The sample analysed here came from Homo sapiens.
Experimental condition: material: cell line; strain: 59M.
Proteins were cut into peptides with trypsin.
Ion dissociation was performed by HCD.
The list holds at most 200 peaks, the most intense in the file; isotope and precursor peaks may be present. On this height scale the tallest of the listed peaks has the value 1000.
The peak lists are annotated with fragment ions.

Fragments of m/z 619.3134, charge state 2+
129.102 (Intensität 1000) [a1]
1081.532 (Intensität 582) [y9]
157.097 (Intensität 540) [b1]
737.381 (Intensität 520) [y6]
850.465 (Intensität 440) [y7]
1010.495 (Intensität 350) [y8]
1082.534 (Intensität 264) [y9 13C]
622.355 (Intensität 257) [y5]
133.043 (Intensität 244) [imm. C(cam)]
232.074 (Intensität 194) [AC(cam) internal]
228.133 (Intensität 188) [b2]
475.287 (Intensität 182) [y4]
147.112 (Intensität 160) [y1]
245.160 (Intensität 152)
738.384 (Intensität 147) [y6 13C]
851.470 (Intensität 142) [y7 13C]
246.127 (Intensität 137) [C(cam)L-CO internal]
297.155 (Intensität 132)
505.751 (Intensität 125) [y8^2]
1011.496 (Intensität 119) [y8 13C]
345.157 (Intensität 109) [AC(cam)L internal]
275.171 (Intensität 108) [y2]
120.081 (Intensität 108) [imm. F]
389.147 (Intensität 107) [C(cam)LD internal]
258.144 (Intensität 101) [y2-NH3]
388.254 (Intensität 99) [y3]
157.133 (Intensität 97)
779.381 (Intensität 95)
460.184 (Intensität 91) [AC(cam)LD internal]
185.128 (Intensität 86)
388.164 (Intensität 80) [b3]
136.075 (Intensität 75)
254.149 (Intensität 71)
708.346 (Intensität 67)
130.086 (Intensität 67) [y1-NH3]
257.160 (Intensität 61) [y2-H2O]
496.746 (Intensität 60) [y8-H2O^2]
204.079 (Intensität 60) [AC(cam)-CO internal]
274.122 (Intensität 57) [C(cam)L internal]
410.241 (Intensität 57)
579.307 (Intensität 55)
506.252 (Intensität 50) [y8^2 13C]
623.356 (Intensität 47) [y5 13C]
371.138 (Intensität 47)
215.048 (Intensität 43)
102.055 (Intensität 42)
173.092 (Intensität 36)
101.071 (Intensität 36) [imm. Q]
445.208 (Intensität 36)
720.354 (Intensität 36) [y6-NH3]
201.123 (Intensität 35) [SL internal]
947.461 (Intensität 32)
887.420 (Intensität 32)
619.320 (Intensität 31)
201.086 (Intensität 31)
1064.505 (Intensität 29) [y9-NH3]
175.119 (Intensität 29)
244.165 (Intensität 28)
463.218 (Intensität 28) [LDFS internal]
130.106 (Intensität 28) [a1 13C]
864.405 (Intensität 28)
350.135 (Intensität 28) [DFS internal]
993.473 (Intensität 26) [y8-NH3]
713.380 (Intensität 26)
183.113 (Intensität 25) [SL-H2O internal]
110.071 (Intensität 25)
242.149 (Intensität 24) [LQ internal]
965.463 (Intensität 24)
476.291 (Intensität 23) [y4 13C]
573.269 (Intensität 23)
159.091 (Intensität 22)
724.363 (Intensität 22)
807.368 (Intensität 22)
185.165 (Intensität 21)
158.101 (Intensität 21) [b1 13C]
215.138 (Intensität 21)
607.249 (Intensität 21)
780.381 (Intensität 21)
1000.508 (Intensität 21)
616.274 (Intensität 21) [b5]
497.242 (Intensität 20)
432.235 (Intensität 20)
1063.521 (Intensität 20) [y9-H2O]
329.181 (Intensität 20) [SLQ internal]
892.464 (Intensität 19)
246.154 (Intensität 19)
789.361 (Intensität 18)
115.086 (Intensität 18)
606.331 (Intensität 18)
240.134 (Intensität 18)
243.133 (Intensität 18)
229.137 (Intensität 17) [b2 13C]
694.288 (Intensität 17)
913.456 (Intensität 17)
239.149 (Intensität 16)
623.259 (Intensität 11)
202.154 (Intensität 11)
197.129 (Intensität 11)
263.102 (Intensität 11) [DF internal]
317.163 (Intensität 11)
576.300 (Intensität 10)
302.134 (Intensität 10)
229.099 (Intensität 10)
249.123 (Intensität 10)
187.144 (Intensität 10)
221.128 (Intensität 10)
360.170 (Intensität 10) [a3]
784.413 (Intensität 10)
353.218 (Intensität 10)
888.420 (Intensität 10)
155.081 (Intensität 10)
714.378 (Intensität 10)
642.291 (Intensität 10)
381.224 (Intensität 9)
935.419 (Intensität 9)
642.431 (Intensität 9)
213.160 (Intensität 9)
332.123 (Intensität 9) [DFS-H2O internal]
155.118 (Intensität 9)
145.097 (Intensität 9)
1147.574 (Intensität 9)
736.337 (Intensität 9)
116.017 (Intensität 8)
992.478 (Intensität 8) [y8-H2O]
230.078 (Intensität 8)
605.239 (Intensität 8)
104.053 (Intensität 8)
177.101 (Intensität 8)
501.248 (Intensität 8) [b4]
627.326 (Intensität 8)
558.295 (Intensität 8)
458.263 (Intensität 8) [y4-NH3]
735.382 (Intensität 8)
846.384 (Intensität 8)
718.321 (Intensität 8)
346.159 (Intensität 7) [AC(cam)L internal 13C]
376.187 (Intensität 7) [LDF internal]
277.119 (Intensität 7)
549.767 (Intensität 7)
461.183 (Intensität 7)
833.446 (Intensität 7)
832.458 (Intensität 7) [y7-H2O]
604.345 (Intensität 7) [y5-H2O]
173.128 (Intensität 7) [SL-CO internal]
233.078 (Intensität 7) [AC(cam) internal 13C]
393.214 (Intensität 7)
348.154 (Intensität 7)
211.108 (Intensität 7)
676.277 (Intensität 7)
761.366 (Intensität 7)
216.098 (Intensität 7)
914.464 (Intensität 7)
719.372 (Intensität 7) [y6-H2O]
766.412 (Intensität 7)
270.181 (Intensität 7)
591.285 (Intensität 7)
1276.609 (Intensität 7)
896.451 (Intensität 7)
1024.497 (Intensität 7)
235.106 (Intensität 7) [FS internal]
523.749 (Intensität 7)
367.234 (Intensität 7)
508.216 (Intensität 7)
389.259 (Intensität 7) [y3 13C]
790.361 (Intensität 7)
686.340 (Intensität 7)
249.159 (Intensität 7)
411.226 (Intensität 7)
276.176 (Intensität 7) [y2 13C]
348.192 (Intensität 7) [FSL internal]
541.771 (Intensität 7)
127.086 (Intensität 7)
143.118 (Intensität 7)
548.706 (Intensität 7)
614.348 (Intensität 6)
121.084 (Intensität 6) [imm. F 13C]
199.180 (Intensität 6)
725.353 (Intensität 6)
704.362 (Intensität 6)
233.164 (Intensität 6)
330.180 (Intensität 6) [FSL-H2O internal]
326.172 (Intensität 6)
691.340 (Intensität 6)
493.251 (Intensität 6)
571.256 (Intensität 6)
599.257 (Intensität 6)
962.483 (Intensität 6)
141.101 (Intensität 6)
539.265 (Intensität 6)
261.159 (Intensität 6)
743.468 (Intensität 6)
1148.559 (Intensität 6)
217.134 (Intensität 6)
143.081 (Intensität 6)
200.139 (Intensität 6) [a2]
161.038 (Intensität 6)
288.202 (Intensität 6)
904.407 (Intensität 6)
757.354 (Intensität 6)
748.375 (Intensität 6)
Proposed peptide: (carb)-IAC(cam)LDFSLQK - high, 99%
Monoisotopic mass: 1236.6173 Da; Precursor mass error: -4.0 ppm